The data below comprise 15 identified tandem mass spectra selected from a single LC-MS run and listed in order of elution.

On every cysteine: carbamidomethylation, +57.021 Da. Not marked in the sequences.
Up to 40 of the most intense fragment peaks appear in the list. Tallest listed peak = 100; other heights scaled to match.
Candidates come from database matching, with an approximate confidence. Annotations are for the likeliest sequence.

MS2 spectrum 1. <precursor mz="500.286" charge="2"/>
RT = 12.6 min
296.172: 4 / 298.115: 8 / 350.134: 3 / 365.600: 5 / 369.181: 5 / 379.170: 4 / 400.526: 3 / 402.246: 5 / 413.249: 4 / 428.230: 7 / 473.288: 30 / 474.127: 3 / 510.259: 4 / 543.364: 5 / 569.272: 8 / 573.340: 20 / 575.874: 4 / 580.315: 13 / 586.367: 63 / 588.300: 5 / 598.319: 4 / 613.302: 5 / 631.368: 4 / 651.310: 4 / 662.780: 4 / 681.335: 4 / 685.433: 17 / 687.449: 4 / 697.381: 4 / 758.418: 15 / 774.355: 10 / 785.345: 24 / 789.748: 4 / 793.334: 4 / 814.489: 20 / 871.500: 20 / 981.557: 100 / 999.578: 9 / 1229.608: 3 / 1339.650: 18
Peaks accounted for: 586.367 [y5]; 473.288 [y4]; 814.489 [y7]; 871.500 [y8]; 685.433 [y6]; 580.315 [b6-H2O]; 402.246 [y3]; 697.381 [b7]; 510.259 [b5-NH3]; 598.319 [b6]
Assignment: QGEVLAVQR, probability 99%
Matched intensity: 38%
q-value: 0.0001

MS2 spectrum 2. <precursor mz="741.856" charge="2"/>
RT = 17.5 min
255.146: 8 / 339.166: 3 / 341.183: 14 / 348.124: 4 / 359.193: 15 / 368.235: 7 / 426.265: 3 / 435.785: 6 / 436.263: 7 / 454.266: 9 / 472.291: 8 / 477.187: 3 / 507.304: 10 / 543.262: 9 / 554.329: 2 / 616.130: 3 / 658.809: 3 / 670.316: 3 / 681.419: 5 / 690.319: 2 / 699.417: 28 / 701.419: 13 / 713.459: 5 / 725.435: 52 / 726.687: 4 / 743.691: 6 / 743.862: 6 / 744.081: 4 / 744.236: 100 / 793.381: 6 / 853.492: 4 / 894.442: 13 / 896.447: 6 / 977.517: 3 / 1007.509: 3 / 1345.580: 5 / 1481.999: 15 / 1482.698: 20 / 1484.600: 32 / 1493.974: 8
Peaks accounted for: 1482.698 [precursor]; 894.442 [y8]; 793.381 [y7]; 348.124 [b3]; 1007.509 [y9]; 690.319 [b6]
Assignment: MTDQITTM(ox)EGAIR, probability 90%
Matched intensity: 11%
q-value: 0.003

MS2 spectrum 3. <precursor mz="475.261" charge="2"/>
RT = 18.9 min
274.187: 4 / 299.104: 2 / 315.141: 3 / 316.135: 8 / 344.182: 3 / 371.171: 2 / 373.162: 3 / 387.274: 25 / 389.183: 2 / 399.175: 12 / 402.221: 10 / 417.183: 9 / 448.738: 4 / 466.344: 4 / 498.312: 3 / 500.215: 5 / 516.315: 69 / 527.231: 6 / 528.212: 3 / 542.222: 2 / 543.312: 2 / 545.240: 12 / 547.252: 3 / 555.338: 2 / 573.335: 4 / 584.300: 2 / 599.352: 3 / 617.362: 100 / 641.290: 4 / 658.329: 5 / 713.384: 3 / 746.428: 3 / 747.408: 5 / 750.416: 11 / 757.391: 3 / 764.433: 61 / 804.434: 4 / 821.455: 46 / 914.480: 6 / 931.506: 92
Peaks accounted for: 617.362 [y5]; 516.315 [y4]; 764.433 [y6]; 821.455 [y7]; 387.274 [y3]; 545.240 [b5-H2O]; 402.221 [y7-H2O^2+]; 417.183 [b4-NH3]; 316.135 [b3-NH3]; 658.329 [b6-H2O]; 747.408 [y6-NH3]; 274.187 [y2]; 804.434 [y7-NH3]; 757.391 [b7-H2O]; 599.352 [y5-H2O]; 746.428 [y6-H2O]; 344.182 [TEI internal]
Assignment: QGFTEIVR, probability 99%
Matched intensity: 67%
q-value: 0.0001

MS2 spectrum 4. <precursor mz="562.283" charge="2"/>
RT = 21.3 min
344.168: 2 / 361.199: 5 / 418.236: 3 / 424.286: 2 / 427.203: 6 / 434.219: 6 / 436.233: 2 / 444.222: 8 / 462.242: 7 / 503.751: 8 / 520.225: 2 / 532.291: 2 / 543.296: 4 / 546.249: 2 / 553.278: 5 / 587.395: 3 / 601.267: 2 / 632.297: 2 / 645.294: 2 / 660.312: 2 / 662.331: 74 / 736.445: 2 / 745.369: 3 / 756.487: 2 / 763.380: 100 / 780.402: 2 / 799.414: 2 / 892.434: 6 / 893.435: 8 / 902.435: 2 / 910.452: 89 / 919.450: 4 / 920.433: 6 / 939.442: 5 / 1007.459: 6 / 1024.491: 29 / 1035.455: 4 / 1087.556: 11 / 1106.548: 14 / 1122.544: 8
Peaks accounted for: 763.380 [y6]; 910.452 [y7]; 662.331 [y5]; 1024.491 [y8]; 444.222 [b4-H2O]; 892.434 [y7-H2O]; 1007.459 [y8-NH3]; 434.219 [y3]; 553.278 [precursor-H2O^2+]; 543.296 [b5-H2O]; 745.369 [y6-H2O]
Assignment: VNFTVEQMR, probability 99%
Matched intensity: 73%
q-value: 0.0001

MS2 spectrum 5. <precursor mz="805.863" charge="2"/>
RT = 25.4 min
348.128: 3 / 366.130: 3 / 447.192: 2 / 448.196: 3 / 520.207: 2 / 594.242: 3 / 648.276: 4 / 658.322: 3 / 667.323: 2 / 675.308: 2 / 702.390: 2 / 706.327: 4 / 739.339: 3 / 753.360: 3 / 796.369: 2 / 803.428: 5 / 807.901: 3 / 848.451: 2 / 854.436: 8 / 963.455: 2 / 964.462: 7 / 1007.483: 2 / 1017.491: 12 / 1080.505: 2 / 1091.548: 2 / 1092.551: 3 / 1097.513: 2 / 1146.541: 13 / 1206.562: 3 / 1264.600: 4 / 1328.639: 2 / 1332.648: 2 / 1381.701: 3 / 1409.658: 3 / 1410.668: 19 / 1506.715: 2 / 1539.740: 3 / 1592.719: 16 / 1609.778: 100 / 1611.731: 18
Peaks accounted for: 1410.668 [y12]; 803.428 [y7]; 648.276 [b6]; 1206.562 [y10]; 702.390 [y6]; 963.455 [y8]; 520.207 [b5]
Assignment: AEFGDQCTDDLAIR, probability 90%
Matched intensity: 13%
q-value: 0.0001

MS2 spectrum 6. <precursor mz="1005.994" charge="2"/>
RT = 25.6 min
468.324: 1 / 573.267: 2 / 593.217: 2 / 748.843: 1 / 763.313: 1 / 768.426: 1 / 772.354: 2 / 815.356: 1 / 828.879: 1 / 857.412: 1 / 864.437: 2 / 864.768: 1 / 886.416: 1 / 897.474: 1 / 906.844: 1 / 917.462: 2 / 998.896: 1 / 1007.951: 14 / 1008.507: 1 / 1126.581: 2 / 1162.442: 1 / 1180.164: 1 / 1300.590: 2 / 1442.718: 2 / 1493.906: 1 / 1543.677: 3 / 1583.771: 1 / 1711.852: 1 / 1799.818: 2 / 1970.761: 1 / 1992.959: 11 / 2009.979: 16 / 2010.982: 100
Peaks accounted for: 2010.982 [precursor]; 1543.677 [y14]; 1300.590 [y12]; 573.267 [y5]; 772.354 [y7]; 886.416 [y8]; 897.474 [b9]; 768.426 [b8]; 828.879 [y15^2+]; 468.324 [b5]
Assignment: LVAALDQGEDINAQDPEGR, probability 90%
Matched intensity: 63%
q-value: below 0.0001

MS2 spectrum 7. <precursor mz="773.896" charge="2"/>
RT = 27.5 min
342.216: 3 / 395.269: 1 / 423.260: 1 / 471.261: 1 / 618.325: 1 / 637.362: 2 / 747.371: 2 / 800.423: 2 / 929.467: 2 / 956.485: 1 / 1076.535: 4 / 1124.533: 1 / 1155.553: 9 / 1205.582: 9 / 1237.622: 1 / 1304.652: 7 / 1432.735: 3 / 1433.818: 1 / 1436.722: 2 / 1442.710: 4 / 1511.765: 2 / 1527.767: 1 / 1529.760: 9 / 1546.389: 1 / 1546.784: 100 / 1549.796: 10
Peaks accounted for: 1546.784 [precursor]; 1205.582 [y9]; 1304.652 [y10]; 1076.535 [y8]; 1432.735 [y11]; 342.216 [b3]; 929.467 [y7]; 800.423 [y6]; 637.362 [y5]; 747.371 [b6]; 618.325 [b5]; 471.261 [b4]; 1124.533 [b9]; 1237.622 [b10]; 423.260 [y3]
Assignment: NKVEFEYVDLYK, probability 99%
Matched intensity: 77%
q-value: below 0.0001

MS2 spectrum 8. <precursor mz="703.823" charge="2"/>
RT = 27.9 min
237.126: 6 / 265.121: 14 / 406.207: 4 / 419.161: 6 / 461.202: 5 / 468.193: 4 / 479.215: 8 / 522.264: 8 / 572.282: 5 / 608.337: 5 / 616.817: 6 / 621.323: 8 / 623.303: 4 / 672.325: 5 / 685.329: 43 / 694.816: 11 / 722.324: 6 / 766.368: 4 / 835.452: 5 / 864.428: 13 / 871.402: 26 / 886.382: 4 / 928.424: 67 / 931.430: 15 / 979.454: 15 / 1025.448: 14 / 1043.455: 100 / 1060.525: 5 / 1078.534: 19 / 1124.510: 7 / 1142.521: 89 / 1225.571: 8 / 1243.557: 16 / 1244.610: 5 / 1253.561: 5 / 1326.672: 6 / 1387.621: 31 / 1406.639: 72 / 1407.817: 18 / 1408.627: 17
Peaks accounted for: 1043.455 [y8]; 1142.521 [y9]; 1406.639 [precursor]; 928.424 [y7]; 685.329 [y5]; 871.402 [y6]; 1243.557 [y10]; 979.454 [y8-CH4SO]; 1025.448 [y8-H2O]; 265.121 [b2]; 864.428 [y7-CH4SO]; 694.816 [precursor-H2O^2+]; 479.215 [b4]; 522.264 [y4]; 621.323 [y5-CH4SO]; 1225.571 [y10-H2O]; 1124.510 [y9-H2O]; 722.324 [b6]; 237.126 [a2]; 461.202 [b4-H2O]
Assignment: YTVDGWYEM(ox)VK, probability 99%
Matched intensity: 76%
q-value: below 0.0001

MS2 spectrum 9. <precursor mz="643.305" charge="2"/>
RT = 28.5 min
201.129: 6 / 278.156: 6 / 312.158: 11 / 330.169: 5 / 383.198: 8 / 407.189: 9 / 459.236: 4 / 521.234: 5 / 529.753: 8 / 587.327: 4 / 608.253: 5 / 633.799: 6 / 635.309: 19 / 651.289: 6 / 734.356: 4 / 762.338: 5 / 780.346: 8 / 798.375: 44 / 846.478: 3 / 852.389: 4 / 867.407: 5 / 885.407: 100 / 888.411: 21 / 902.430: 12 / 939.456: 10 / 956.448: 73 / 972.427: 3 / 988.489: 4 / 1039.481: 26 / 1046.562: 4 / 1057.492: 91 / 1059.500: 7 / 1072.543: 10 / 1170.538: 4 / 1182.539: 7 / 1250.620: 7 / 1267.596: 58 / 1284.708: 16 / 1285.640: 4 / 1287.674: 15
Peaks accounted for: 885.407 [y7]; 1057.492 [y9]; 956.448 [y8]; 798.375 [y6]; 1039.481 [y9-H2O]; 635.309 [y5]; 312.158 [b3-H2O]; 407.189 [y3]; 383.198 [b4-H2O]; 780.346 [y6-H2O]; 278.156 [y2]; 651.289 [b6]; 867.407 [y7-H2O]; 330.169 [b3]
Assignment: DLTASYDLEMK, probability 99%
Matched intensity: 64%
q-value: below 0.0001

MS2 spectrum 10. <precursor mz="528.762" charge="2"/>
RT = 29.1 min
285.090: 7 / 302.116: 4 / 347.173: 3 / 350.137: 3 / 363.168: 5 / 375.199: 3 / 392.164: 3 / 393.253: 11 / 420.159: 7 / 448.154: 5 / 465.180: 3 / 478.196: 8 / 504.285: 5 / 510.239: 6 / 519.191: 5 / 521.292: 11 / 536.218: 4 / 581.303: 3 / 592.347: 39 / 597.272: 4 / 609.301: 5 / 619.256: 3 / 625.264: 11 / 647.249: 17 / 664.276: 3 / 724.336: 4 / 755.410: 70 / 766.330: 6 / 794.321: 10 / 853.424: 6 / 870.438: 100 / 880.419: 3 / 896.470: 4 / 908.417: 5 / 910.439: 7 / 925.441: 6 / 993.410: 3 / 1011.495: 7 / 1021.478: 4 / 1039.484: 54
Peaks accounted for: 870.438 [y7]; 755.410 [y6]; 592.347 [y5]; 647.249 [b5-NH3]; 393.253 [y3]; 794.321 [b6-NH3]; 478.196 [DYAQ internal]; 510.239 [YAQF internal]; 853.424 [y7-NH3]; 504.285 [y4-NH3]; 363.168 [YAQ internal]; 302.116 [b2]; 536.218 [b4]; 350.137 [DYA internal]; 347.173 [AQF internal]; 465.180 [b3]; 664.276 [b5]
Assignment: WDYAQFVK, probability 99%
Matched intensity: 64%
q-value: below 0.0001

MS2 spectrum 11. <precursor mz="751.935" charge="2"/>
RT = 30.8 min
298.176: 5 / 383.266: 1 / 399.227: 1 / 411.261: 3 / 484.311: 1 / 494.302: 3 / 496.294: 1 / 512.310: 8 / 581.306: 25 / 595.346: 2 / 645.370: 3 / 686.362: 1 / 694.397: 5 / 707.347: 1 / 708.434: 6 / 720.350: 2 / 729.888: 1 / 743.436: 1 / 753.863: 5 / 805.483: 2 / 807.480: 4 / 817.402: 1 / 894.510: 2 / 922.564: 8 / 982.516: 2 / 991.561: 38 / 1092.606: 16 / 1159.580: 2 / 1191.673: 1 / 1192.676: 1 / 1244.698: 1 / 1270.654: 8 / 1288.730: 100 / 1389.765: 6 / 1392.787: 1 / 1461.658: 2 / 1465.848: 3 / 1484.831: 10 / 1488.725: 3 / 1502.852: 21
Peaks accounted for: 1288.730 [y12]; 991.561 [y9]; 581.306 [y5]; 1092.606 [y10]; 512.310 [b5]; 922.564 [b9]; 1389.765 [y13]; 298.176 [TPV internal]; 694.397 [y6]; 807.480 [y7]; 411.261 [b4]; 494.302 [b5-H2O]; 894.510 [y8]; 595.346 [PVTPSL internal]; 484.311 [a5]; 399.227 [TPVT internal]; 1192.676 [y11 M+1]; 383.266 [a4]; 1191.673 [y11]
Assignment: LTPVTPSLLPPPDR, probability 99%
Matched intensity: 75%
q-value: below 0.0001

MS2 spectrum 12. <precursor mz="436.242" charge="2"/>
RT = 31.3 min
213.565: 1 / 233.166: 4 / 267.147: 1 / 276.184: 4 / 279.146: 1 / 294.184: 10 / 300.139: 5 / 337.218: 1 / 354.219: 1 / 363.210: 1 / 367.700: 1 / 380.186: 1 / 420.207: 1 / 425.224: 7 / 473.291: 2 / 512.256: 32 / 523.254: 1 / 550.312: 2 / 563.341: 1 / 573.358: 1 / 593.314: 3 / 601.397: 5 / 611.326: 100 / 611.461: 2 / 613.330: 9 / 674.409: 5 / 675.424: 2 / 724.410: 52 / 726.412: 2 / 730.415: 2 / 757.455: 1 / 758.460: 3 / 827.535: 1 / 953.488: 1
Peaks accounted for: 611.326 [y5]; 724.410 [y6]; 512.256 [y4]; 294.184 [y2]; 425.224 [y3]; 233.166 [a2]; 593.314 [y5-H2O]
Assignment: FLVSMFK, probability 99%
Matched intensity: 78%
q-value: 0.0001

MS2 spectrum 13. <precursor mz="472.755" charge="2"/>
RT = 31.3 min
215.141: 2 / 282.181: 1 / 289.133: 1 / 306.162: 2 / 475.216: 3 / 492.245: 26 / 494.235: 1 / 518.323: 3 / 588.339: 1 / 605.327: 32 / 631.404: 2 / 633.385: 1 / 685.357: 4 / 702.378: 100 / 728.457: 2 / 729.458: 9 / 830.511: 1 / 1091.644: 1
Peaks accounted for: 702.378 [y5]; 605.327 [y4]; 492.245 [y3]; 685.357 [y5-NH3]; 475.216 [y3-NH3]; 215.141 [a2]; 306.162 [y2]; 289.133 [y2-NH3]
Assignment: ELPLWMR, probability 99%
Matched intensity: 88%
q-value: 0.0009

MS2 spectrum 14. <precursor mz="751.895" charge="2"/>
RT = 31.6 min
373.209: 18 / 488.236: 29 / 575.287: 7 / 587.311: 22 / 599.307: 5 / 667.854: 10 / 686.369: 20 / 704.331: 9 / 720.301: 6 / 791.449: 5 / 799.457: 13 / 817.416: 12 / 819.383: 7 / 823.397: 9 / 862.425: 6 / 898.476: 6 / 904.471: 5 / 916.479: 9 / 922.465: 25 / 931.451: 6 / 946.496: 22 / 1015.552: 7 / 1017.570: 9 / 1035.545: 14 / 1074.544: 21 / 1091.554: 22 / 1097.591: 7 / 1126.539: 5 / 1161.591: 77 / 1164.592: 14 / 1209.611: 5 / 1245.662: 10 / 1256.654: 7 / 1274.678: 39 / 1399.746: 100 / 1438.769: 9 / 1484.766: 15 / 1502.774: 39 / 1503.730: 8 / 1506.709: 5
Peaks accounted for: 1161.591 [y10]; 1502.774 [precursor]; 1274.678 [y11]; 488.236 [y4]; 587.311 [y5]; 946.496 [y8]; 1074.544 [y9]; 686.369 [y6]; 373.209 [y3]; 799.457 [y7]; 817.416 [b7]; 704.331 [b6]; 916.479 [b8]; 1097.591 [y10-CH4SO]; 1015.552 [b9]; 1256.654 [y11-H2O]; 898.476 [b8-H2O]; 1209.611 [b11-H2O]
Assignment: DLISQM(ox)LVVDPEK, probability 99%
Matched intensity: 54%
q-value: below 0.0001

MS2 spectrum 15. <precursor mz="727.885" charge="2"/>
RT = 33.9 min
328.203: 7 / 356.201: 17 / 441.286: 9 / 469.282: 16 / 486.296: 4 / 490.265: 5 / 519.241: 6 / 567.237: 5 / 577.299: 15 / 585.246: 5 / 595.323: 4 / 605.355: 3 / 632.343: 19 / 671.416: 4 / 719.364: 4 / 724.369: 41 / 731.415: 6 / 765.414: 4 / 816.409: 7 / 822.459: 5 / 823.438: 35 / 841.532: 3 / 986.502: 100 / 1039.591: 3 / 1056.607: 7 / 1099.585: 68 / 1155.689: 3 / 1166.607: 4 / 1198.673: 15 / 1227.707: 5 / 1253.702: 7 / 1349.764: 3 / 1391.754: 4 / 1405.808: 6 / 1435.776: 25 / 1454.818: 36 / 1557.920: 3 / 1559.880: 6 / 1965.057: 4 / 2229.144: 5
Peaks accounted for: 986.502 [y8]; 1099.585 [y9]; 724.369 [y6]; 823.438 [y7]; 632.343 [b7]; 469.282 [b6]; 577.299 [y5]; 441.286 [a6]; 731.415 [b8]; 490.265 [y4]
Assignment: GAGAVIYVFSTVDR, probability 90%
Matched intensity: 59%
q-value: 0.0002

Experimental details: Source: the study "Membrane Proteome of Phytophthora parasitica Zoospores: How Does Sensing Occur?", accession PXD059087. The sample derives from Phytophthora nicotianae. Conditions of this sample: material: zoospore flagella membrane fraction; time: zoospore stage; medium: V8 liquid medium, then 2% water agar for 7 days, zoospores released in water; extract: membrane-enriched (Mem-PER), SDS-PAGE gel band in-gel tryptic digest. The sample was digested using trypsin. The instrument was timsTOF Pro.